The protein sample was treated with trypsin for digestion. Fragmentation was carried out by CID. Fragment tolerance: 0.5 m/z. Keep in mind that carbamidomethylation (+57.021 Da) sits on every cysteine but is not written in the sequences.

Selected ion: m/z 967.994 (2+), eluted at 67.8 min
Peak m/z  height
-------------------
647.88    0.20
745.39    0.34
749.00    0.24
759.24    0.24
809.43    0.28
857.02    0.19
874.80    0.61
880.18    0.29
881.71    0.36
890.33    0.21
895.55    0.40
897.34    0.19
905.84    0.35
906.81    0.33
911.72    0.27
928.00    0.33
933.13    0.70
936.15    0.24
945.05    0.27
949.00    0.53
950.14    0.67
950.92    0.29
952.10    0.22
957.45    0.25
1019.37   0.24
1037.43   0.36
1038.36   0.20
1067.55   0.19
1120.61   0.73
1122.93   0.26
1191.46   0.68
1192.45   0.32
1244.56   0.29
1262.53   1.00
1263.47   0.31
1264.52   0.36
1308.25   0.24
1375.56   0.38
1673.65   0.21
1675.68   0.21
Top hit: SVMLQ[Deamidated]IAATELEKEESR, 0.55; or SVMLQIAATELEKEESR selected as M+1, 0.40
The 1 Da shift has two readings: isotope or deamidation.
Annotation (best match):
1262.53,y11
1120.61,y9
1191.46,y10
874.80,y15++
1375.56,y12
1192.45,y10 iso1
1263.47,y11 iso1
1244.56,y11-H2O
809.43,y14++
1019.37,y8
759.24,y6-H2O
890.33,y7
1673.65,b15